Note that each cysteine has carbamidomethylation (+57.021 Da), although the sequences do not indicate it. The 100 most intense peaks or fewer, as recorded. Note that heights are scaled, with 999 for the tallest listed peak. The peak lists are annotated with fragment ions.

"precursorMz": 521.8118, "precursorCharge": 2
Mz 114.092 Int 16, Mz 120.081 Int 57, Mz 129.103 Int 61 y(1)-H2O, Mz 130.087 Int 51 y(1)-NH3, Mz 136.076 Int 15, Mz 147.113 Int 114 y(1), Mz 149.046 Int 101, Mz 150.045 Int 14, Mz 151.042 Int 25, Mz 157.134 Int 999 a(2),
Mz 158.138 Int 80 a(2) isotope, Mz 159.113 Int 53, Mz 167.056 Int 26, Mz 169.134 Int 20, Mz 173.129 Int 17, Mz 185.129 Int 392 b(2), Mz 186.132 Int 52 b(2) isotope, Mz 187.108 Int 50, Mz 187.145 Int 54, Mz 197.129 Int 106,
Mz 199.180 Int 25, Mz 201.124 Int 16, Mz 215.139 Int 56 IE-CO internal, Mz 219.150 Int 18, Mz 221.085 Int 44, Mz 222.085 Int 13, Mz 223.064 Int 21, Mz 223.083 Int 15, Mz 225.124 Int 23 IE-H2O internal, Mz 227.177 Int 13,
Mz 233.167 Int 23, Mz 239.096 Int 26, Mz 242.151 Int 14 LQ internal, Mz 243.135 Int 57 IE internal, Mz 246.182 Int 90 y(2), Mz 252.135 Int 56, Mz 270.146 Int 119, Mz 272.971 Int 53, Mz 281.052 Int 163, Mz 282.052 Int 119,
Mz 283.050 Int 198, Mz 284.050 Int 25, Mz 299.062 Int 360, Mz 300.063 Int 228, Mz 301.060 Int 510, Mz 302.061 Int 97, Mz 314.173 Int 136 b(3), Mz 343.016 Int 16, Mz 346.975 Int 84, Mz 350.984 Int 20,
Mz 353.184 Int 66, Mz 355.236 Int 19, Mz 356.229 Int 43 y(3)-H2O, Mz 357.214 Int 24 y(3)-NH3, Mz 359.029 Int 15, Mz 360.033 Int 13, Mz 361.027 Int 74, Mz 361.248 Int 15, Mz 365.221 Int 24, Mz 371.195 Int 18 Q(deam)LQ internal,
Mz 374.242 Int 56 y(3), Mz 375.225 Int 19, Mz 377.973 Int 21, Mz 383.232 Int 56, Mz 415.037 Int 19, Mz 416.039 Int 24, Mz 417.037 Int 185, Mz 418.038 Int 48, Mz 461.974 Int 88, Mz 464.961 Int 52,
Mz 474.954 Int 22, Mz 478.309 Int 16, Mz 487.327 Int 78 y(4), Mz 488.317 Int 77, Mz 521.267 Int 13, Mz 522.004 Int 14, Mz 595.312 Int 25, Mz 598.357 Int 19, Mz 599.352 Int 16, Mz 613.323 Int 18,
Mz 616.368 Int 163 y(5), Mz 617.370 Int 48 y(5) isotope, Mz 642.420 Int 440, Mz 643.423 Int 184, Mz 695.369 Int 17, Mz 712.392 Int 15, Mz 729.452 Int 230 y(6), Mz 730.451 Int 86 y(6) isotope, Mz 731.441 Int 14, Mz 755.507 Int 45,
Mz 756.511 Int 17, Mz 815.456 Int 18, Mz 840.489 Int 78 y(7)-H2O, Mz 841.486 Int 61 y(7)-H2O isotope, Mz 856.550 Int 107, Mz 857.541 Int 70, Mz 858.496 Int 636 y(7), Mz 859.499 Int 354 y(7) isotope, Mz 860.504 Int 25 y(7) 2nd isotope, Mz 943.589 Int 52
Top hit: AIELQ(deam)LQVK (prob. 0.95)
Formula: C47H83N11O15
Monoisotopic mass: 1041.6070 Da
Precursor error: +2.0 ppm
Protein's organism: Homo sapiens
Neutral mass: 1041.609 Da

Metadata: Source species: Homo sapiens. Digested with trypsin. Fragmentation type: HCD.